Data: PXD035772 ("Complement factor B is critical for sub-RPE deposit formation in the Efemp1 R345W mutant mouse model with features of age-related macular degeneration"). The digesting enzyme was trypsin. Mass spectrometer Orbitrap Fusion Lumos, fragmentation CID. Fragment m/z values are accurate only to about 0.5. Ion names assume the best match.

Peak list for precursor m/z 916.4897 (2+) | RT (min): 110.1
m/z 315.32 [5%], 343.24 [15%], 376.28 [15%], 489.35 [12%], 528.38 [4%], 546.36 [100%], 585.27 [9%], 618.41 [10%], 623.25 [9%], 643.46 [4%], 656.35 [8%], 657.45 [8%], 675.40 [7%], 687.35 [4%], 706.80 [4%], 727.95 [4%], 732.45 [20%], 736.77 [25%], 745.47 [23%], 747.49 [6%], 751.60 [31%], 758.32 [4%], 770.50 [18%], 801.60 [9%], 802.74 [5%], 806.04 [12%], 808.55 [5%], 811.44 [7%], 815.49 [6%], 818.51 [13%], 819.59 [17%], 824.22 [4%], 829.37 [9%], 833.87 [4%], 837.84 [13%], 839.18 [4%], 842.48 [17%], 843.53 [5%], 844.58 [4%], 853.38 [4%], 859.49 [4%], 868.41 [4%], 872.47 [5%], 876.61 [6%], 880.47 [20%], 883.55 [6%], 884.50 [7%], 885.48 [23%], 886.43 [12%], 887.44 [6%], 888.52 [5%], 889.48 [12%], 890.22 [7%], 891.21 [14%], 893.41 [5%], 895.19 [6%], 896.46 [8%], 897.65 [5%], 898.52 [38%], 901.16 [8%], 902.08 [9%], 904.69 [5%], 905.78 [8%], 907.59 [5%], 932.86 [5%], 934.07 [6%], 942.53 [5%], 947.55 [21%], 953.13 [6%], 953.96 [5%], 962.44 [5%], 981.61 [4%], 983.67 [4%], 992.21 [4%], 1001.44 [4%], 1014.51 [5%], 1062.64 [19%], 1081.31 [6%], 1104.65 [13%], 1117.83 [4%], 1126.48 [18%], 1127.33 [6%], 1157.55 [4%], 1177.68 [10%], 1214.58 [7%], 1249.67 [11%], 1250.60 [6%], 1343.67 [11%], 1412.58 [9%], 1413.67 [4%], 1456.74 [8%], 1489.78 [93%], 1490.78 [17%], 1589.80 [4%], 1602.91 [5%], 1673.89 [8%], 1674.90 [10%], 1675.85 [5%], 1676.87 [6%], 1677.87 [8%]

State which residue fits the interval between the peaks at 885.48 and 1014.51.
A gap of 129.03 fits glutamate (E), residue mass 129.04.

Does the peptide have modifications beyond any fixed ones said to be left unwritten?
Yes, as follows: a TMT 6/10/11-plex tag on the N-terminus and a TMT 6/10/11-plex tag on K12.

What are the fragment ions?
y1 (376.28); y2 (489.35); y3 (618.41); y4 (747.49); y5 (818.51); y6 (947.55); y7 (1062.64); y8 (1177.68); y11 (1489.78); y11++ (745.47); b1 (343.24); b5 (770.50); b6 (885.48); b7 (1014.51); b9 (1214.58); b10 (1343.67); b11 (1456.74); b6-NH3 (868.41); a1 (315.32); parent-H2O++ (907.59); b6 13C (886.43); y11 13C (1490.78)

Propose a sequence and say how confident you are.
[TMT6plex]-LPSQDDEAEELK[TMT6plex] - near certain